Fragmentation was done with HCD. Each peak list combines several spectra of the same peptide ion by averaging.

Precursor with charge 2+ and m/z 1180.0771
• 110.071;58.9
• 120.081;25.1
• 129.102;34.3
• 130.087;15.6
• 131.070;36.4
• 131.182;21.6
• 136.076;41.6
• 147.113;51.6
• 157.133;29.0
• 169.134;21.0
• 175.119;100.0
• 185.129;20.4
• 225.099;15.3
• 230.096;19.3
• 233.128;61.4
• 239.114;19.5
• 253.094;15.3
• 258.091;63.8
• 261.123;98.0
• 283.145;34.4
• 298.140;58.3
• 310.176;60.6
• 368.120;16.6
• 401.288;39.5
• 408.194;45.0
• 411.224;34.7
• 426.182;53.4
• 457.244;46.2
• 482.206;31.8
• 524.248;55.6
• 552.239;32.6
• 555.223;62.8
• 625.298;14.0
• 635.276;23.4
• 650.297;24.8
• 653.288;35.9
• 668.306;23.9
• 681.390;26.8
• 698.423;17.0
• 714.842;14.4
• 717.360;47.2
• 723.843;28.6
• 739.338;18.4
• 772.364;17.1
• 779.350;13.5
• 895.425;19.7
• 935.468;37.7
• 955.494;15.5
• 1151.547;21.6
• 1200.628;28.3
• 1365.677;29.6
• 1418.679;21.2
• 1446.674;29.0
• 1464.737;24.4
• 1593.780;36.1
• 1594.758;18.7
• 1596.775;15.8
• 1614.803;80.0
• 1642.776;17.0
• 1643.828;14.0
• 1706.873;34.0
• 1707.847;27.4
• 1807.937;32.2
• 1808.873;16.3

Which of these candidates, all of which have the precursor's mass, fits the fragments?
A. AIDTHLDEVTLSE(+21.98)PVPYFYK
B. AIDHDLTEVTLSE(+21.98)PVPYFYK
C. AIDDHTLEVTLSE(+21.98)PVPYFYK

It is C, AIDDHTLEVTLSE(+21.98)PVPYFYK.

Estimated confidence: secure, 99%
Fragment ions:
* 147.113 = y1 +K
* 310.176 = y2 +Y
* 457.244 = y3 +F
* 717.360 = y5 +PY
* 1151.547 = y9
* 1365.677 = y11 +TL
* 1464.737 = y12 +V
* 1593.780 = y13 +E
* 1706.873 = y14 +L
* 1807.937 = y15 +T
* 185.129 = b2 +AI
* 552.239 = b5 +DDH
* 653.288 = b6 +T
* 895.425 = b8 +LE
* 1446.674 = b13
* 723.843 = b13++
* 772.364 = b14++ +P
* 1642.776 = b15 +V
* 129.102 = y1-H2O
* 130.087 = y1-NH3
* 635.276 = b6-H2O
* 714.842 = b13-H2O++
* 157.133 = a2
* 524.248 = a5
* 625.298 = a6
* 1418.679 = a13
* 1614.803 = a15
* 368.120 = internal DDH
* 408.194 = internal PYF
* 110.071 = immonium H
* 120.081 = immonium F
* 136.076 = immonium Y
* 1594.758 = y13 isotope